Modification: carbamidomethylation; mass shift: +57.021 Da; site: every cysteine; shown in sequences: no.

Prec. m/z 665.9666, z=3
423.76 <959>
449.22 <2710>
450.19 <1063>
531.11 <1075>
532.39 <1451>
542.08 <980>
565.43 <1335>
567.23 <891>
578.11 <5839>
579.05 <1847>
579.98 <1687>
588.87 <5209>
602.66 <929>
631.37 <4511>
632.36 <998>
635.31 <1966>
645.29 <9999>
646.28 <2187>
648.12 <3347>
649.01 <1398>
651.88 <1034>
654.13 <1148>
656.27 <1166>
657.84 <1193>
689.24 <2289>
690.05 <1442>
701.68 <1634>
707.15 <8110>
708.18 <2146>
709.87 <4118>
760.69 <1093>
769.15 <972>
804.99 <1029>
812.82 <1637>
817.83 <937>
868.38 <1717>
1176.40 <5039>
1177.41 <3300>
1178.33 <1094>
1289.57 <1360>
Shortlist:
1. [Gln->pyro-Glu]-QFISCSINKDIEENCR | 99%
Elemental formula: C82H130N24O30S2
Theoretical neutral mass: 1994.8826 Da
Precursor mass error: -2.3 ppm
Share of listed intensity explained: 57%
Bond coverage: 8 of 15
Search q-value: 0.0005
Matched peaks:
- y3, 449.22
- y3 13C, 450.19
- b9 2+, 531.11
- y8 2+, 532.39
- y4, 578.11
- y4 13C, 579.05
- b10 2+, 588.87
- b11 2+, 645.29
- y5, 707.15
- y5 13C, 708.18
- b12 2+, 709.87
- y12 2+, 769.15
- y13 2+, 812.82
- b10, 1176.40
- b11, 1289.57

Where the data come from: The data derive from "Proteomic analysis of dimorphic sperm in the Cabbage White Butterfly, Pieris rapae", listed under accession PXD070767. The sample analysed here came from Pieris rapae rapae. Recorded for this sample: health: wild-caught adult male. Cleavage enzyme: trypsin. The peptide ions were fragmented by CID; the mass spectrometer was Orbitrap Fusion Lumos. The fragment scans are low resolution (about ±0.5 m/z).